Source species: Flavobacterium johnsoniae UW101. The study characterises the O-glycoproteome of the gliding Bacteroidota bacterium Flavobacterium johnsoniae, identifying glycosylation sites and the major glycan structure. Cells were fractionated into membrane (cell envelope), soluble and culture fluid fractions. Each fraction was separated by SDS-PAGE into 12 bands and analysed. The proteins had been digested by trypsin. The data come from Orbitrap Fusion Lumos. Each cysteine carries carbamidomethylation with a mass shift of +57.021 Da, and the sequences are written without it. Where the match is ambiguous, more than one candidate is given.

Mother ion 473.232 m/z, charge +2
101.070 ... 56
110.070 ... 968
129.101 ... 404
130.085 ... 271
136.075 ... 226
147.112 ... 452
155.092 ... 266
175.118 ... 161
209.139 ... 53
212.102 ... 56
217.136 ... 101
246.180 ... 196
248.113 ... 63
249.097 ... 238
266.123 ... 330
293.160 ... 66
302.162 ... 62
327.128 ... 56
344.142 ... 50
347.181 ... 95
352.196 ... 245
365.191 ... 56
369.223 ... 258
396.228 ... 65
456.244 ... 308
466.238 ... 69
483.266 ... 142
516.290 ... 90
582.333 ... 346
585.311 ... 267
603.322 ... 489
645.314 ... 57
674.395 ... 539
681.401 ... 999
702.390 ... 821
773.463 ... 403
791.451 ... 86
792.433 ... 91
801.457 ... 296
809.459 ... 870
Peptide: LDDIGEQR
Confidence: good, 85%
Runners-up: anything else - speculative, 15%
Cleavages seen: 2 of 7
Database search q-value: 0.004
Taxon: Flavobacterium johnsoniae
Observed mass: 944.449 Da
Matched peaks: {"y_1": 175.118, "Imm-Q": 101.070, "b_3": 344.142}